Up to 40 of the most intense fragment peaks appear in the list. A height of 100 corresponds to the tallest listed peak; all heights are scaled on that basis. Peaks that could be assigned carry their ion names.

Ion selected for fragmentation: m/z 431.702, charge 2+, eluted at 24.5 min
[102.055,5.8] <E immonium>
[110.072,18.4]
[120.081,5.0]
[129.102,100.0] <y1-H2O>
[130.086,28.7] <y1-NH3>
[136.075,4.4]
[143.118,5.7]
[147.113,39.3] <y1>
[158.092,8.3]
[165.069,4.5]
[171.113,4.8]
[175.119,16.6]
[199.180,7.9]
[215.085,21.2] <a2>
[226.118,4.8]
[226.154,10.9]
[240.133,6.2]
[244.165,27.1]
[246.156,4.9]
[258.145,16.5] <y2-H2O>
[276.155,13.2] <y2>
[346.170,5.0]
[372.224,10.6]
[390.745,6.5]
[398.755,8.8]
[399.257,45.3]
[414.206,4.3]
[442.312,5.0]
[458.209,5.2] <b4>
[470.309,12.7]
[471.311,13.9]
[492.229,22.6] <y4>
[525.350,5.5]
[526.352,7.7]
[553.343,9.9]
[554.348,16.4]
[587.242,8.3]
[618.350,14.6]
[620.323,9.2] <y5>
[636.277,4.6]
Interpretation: C[+39.9949]VKSEEK
Confidence: 0.75

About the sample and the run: The sample was obtained from Mus musculus. Recorded for this sample: genotype: wild type; material: kidney; extract: integral membrane fraction (carbonate-extracted); time: adult. The peptides come from proteins digested with trypsin.